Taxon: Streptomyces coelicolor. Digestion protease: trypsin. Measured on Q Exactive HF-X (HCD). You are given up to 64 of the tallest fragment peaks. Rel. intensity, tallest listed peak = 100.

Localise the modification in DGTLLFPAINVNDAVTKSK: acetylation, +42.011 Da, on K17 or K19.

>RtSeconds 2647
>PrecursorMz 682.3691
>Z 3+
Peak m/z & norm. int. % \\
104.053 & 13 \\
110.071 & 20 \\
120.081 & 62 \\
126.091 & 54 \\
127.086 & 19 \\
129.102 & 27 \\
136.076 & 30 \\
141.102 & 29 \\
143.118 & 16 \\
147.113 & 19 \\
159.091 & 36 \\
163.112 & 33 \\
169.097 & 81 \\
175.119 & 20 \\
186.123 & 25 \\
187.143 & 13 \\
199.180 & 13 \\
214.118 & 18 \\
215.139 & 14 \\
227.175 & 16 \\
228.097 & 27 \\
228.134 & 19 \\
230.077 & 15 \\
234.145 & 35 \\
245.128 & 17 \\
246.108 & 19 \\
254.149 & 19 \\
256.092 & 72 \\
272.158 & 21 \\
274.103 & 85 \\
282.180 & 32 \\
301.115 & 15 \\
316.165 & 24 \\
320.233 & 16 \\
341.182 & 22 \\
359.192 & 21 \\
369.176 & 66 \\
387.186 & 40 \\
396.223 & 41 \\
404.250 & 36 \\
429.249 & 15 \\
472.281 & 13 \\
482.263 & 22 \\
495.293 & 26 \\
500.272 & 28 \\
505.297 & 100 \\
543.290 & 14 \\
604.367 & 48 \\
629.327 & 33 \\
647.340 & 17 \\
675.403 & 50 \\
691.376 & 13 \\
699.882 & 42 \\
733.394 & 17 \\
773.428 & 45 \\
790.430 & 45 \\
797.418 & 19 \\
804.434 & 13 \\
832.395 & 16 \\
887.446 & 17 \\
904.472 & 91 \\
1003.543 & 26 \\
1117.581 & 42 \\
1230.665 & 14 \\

The site is K17, and the peptide is written DGTLLFPAINVNDAVTK[+42.0106]SK. y1 at 147.113 and y2 at 234.145 will fit K17 but will not fit K19.

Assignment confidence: secure
Labelled peaks: 147.113 -> y1 | 234.145 -> y2 | 404.250 -> y3 | 505.297 -> y4 | 604.367 -> y5 | 675.403 -> y6 | 790.430 -> y7 | 904.472 -> y8 | 1003.543 -> y9 | 1117.581 -> y10 | 1230.665 -> y11 | 699.882 -> y13^2+ | 274.103 -> b3 | 387.186 -> b4 | 500.272 -> b5 | 647.340 -> b6 | 129.102 -> y1-H2O | 887.446 -> y8-NH3 | 691.376 -> y13-NH3^2+ | 256.092 -> b3-H2O | 369.176 -> b4-H2O | 482.263 -> b5-H2O | 629.327 -> b6-H2O | 797.418 -> b8-H2O | 246.108 -> a3 | 359.192 -> a4 | 141.102 -> internal PA-CO | 169.097 -> internal PA | 186.123 -> internal NV-CO | 187.143 -> internal TL-CO | 199.180 -> internal LL-CO | 214.118 -> internal NV | 215.139 -> internal TL | 227.175 -> internal LL | 228.134 -> internal IN | 230.077 -> internal ND | 245.128 -> internal FP | 254.149 -> internal TK[+42.0106]-H2O | 272.158 -> internal TK[+42.0106] | 282.180 -> internal PAI | 301.115 -> internal NDA | 316.165 -> internal FPA | 396.223 -> internal PAIN | 429.249 -> internal LFPA | 495.293 -> internal PAINV | 120.081 -> imm(F) | 126.091 -> imm(K(ac)-NH3) | 143.118 -> imm(K(ac))